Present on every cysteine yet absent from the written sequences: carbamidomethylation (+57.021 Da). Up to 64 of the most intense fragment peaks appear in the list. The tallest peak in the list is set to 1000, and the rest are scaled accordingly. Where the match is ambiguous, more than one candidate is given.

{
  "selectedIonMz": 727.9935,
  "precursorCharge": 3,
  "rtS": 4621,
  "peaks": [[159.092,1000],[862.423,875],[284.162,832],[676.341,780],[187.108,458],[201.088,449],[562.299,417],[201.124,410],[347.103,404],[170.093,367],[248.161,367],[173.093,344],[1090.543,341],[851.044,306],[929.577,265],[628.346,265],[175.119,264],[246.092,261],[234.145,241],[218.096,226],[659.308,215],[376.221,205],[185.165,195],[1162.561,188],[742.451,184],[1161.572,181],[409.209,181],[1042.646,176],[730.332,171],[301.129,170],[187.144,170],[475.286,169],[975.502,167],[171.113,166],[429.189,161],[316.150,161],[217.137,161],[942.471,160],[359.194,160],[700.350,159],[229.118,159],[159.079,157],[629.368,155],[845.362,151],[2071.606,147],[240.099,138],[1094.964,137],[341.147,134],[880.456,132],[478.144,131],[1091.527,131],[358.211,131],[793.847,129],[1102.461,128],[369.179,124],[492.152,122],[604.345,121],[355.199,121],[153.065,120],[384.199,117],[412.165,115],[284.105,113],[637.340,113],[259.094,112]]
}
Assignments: 248.161 = y2 | 376.221 = y3 | 562.299 = y4 | 676.341 = y5 | 862.423 = y6 | 975.502 = y7 | 1090.543 = y8 | 1161.572 = y9 | 201.088 = b2 | 730.332 = b7 | 358.211 = y3-H2O | 359.194 = y3-NH3 | 659.308 = y5-NH3 | 341.147 = b4-H2O | 173.093 = a2 | 347.103 = int. CAD | 429.189 = int. NWQ | 478.144 = int. MCAD | 159.092 = W immonium
Peptide: AETGLEEMCADLWNWQTK
Posterior probability: 99%
Modified residues: only the fixed ones
Matched intensity: 43%
Cleavages seen: 10 of 17
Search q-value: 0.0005
Observed mass: 2180.959 Da
Order not shown by the fragments: A1-E2, T3-E7, M8-C9, T17-K18

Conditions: Proteolysis: trypsin. MS/MS fragmentation: HCD.